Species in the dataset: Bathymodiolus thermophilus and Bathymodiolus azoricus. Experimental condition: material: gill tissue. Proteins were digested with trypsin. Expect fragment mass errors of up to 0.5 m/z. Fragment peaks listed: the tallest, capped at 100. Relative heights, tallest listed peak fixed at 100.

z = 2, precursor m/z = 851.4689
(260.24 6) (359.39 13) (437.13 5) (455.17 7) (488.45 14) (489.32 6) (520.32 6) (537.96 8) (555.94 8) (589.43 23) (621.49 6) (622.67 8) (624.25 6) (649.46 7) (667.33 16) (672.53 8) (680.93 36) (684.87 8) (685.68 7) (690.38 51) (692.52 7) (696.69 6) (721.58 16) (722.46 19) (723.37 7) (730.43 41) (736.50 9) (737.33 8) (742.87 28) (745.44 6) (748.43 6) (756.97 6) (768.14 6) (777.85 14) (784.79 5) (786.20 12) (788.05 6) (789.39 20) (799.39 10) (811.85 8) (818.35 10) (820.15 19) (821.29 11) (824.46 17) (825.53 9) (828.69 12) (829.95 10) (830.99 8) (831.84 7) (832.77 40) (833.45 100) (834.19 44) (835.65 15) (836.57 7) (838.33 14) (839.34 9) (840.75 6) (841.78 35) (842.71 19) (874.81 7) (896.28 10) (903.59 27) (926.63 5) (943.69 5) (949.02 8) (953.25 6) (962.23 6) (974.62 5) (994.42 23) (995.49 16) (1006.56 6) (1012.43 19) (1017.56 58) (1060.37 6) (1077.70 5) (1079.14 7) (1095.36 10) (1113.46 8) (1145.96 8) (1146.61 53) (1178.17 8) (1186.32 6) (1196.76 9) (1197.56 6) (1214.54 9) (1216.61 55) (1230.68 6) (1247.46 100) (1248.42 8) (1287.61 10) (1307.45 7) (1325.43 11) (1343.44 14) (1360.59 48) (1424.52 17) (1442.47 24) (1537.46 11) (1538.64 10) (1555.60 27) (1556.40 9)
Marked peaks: y2 260.24, y3 359.39, y4 488.45, y5 589.43, y6 690.38, y7 789.39, y8 903.59, y9 1017.56, y10 1146.61, y11 1247.46, y11++ 624.25, y12 1360.59, y12++ 680.93, y13++ 730.43, b4 455.17, b7 799.39, b9 1012.43, b10 1113.46, b11 1214.54, b13 1442.47, b14 1555.60, y11-NH3 1230.68, b4-H2O 437.13, b6-H2O 667.33, b8-NH3 896.28, b9-H2O 994.42, b10-H2O 1095.36, b13-H2O 1424.52, b9-H2O M+1 995.49, y11 M+1 1248.42
What it could be:
* ELVLTENNVTTEVLK (prob. 99%)
Modified residues: none
Mass error: +2.1 ppm
Bond coverage: 13 of 14
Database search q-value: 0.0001